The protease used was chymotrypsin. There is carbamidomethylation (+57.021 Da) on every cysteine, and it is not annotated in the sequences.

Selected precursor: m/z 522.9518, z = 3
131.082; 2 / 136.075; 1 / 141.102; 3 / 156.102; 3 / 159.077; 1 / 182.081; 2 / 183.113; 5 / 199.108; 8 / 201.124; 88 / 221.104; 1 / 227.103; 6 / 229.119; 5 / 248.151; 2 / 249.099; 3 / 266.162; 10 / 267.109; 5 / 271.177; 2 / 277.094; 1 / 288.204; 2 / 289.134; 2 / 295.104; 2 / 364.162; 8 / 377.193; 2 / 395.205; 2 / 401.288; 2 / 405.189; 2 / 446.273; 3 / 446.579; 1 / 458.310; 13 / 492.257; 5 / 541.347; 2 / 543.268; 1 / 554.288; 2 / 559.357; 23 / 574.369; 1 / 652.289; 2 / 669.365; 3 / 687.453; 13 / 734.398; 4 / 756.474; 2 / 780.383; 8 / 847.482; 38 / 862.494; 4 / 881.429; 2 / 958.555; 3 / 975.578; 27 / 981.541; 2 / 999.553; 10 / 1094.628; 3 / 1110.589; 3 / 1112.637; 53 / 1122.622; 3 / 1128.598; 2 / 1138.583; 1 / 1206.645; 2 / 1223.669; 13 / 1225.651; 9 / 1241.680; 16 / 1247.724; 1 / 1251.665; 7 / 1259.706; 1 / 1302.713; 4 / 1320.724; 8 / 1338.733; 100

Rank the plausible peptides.
DLPEHKCKTGIRL
Confidence: almost certain, 99%

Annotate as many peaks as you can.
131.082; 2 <TG-CO internal> / 136.075; 1 <?> / 141.102; 3 <?> / 156.102; 3 <?> / 159.077; 1 <TG internal> / 182.081; 2 <?> / 183.113; 5 <?> / 199.108; 8 <PE-CO internal> / 201.124; 88 <a2> / 221.104; 1 <?> / 227.103; 6 <PE internal> / 229.119; 5 <b2> / 248.151; 2 <?> / 249.099; 3 <EH-H2O internal> / 266.162; 10 <HK internal> / 267.109; 5 <EH internal> / 271.177; 2 <y2-NH3> / 277.094; 1 <?> / 288.204; 2 <y2> / 289.134; 2 <KC internal> / 295.104; 2 <?> / 364.162; 8 <PEH internal> / 377.193; 2 <EHK-H2O internal> / 395.205; 2 <EHK internal> / 401.288; 2 <y3> / 405.189; 2 <?> / 446.273; 3 <?> / 446.579; 1 <?> / 458.310; 13 <y4> / 492.257; 5 <PEHK internal> / 541.347; 2 <y5-H2O> / 543.268; 1 <?> / 554.288; 2 <HKCK internal> / 559.357; 23 <y5> / 574.369; 1 <?> / 652.289; 2 <PEHKC internal> / 669.365; 3 <?> / 687.453; 13 <y6> / 734.398; 4 <?> / 756.474; 2 <?> / 780.383; 8 <PEHKCK internal> / 847.482; 38 <y7> / 862.494; 4 <?> / 881.429; 2 <?> / 958.555; 3 <y8-NH3> / 975.578; 27 <y8> / 981.541; 2 <?> / 999.553; 10 <?> / 1094.628; 3 <y9-H2O> / 1110.589; 3 <?> / 1112.637; 53 <y9> / 1122.622; 3 <?> / 1128.598; 2 <?> / 1138.583; 1 <?> / 1206.645; 2 <?> / 1223.669; 13 <y10-H2O> / 1225.651; 9 <?> / 1241.680; 16 <y10> / 1247.724; 1 <?> / 1251.665; 7 <?> / 1259.706; 1 <?> / 1302.713; 4 <?> / 1320.724; 8 <y11-H2O> / 1338.733; 100 <y11>

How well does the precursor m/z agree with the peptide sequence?
m/z (calc) = 522.9522; error = -0.8 ppm.

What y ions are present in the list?
y2, y3, y4, y5, y6, y7, y8, y9, y10 and y11.

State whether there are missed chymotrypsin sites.
None present.

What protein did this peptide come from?
Hydroxyacid-oxoacid transhydrogenase, mitochondrial (hphd-1, Q9U2M4), residues 198 to 210.